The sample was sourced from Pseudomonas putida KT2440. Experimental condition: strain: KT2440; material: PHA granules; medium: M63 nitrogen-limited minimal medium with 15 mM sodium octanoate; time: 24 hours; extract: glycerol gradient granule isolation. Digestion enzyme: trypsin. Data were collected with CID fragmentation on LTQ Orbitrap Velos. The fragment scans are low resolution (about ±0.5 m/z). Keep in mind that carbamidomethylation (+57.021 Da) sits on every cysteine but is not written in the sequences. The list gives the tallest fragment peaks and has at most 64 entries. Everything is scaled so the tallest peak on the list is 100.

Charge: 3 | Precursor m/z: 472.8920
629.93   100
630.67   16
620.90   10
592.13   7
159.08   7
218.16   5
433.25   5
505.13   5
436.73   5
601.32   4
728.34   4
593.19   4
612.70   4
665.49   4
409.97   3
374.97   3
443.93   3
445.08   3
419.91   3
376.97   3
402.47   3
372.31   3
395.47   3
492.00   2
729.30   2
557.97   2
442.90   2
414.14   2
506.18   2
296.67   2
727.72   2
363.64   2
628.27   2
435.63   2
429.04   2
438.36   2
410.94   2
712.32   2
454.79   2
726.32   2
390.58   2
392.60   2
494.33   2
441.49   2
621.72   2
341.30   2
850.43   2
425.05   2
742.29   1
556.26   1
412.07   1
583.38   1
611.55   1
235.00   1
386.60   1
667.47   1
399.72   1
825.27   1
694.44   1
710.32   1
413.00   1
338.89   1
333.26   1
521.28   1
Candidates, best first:
* SAGSQHASVSGETAK: very strong
Modifications: none; Monoisotopic mass: 1415.6641 Da; Precursor mass error: -7.0 ppm; Intensity explained: 52%; From protein: ATP-dependent zinc metalloprotease FtsH (ftsH, Q88DV1); Protein positions: 535-549; Protein's organism: Pseudomonas putida; Neutral mass: 1415.654 Da
Labelled peaks:
159.08,b2
218.16,y2
296.67,y6++
363.64,b8++
505.13,y5
506.18,y5 isotope
557.97,y11++
601.32,y12++
620.90,y13-H2O++
629.93,y13++
665.49,y14++